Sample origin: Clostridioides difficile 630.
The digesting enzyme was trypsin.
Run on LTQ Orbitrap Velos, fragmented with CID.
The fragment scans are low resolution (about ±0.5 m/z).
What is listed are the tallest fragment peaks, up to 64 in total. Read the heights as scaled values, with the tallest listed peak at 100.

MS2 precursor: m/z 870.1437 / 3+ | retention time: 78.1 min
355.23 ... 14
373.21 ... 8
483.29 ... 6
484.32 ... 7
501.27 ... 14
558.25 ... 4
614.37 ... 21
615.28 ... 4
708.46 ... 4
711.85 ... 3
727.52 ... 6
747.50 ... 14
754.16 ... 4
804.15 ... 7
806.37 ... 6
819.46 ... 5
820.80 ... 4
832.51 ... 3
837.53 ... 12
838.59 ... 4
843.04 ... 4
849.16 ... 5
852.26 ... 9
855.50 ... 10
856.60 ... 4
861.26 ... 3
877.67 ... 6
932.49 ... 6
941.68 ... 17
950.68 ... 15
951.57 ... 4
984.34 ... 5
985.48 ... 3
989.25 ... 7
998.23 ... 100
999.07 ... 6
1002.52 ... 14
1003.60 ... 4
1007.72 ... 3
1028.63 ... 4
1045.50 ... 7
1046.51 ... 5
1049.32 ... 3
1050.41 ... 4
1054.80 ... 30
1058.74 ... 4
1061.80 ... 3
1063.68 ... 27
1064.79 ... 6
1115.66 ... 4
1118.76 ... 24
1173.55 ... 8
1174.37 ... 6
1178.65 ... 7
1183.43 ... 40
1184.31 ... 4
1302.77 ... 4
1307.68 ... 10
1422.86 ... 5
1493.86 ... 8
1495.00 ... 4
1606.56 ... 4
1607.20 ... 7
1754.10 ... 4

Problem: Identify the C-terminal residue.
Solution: K, lysine.

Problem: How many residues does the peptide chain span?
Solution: 23 amino acid residues.

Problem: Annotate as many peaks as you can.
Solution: [(373.21, "y3"), (501.27, "y4"), (614.37, "y5"), (727.52, "y6"), (855.50, "y7"), (1002.52, "y8"), (1115.66, "y9"), (1007.72, "y17++"), (708.46, "b7"), (837.53, "b8"), (950.68, "b9"), (1063.68, "b10"), (1178.65, "b11"), (1307.68, "b12"), (1422.86, "b13"), (711.85, "b13++"), (1493.86, "b14"), (747.50, "b14++"), (804.15, "b15++"), (941.68, "b17++"), (998.23, "b18++"), (1054.80, "b19++"), (1118.76, "b20++"), (1183.43, "b21++"), (355.23, "y3-H2O"), (483.29, "y4-H2O"), (484.32, "y4-NH3"), (819.46, "b8-H2O"), (615.28, "y5 isotope"), (838.59, "b8 isotope"), (856.60, "y7 isotope"), (951.57, "b9 isotope"), (1003.60, "y8 isotope"), (1064.79, "b10 isotope"), (1495.00, "b14 isotope")]

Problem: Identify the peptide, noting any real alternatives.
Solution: IPVLATLELLDEDALM[Oxidation]QILQEPK 0.99

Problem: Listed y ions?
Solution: y3, y4, y5, y6, y7, y8, y9 and y17.

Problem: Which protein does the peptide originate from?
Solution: ATP-dependent Clp protease ATP-binding subunit ClpX (clpX, Q180E8), residues 303 to 325.

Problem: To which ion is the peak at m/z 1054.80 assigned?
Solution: What appears at m/z 1054.80 is b19++, namely the first 19 residues (IPVLATLELLDEDALMQIL), charge 2+.

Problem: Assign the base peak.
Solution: The m/z 998.23 peak is b18++, meaning the first 18 residues (IPVLATLELLDEDALMQI), charge 2+.